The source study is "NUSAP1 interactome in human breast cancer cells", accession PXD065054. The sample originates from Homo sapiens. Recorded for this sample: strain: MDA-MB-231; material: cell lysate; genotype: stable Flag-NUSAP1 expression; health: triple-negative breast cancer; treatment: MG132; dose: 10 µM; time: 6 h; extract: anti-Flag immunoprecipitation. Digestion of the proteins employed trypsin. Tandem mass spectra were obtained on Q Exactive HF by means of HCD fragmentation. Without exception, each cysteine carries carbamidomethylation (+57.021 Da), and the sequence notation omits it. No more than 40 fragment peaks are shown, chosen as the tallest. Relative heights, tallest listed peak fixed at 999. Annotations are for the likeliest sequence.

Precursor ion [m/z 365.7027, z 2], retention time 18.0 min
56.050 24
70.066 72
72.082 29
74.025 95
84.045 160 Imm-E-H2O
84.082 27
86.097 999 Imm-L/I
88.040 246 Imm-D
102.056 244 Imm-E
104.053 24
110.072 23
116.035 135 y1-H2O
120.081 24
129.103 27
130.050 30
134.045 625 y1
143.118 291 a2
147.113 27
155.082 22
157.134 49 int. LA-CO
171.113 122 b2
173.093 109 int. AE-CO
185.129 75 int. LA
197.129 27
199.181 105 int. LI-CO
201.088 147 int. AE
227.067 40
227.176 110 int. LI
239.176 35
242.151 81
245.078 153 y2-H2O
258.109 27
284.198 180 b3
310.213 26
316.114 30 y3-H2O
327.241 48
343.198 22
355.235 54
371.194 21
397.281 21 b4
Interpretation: GLILAED - 85%
Modified residues: none; Chemical formula: C32H55N7O12; Monoisotopic mass: 729.3909 Da; Precursor error: -0.0 ppm; Matched intensity: 82%; Bonds covered: 4 of 6; Organism: Homo sapiens